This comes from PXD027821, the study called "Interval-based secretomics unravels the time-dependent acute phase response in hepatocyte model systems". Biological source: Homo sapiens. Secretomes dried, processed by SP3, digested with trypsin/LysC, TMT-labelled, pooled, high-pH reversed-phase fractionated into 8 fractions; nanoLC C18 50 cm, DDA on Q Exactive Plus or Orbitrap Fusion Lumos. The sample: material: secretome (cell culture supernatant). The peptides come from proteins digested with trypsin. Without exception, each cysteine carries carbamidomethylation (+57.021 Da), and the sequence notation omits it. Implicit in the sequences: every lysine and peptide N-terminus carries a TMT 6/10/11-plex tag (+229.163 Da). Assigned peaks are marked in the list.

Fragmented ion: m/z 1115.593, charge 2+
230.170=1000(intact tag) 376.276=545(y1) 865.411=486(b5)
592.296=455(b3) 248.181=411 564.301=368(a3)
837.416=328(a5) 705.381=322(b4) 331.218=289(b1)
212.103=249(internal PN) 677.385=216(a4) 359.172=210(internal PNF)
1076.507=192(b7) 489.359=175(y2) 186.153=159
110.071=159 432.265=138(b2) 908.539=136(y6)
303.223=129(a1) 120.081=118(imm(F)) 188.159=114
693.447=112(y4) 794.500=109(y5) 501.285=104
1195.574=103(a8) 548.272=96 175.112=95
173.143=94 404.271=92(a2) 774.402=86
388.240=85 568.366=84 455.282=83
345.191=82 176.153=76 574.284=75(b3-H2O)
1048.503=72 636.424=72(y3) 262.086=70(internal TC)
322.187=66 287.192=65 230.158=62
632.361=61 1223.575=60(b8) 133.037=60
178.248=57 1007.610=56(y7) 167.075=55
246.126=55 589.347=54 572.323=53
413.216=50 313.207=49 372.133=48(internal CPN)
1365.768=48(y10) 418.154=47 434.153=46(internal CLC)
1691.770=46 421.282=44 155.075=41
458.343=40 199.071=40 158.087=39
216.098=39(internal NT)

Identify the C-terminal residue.
Lysine, written K.

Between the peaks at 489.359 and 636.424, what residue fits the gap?
Observed difference: 147.065. Matching residue: phenylalanine (F). Residue mass: 147.068.

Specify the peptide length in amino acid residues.
Residues: 15.

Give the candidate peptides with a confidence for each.
TTCLCPNFVNTGFIK, probability 99%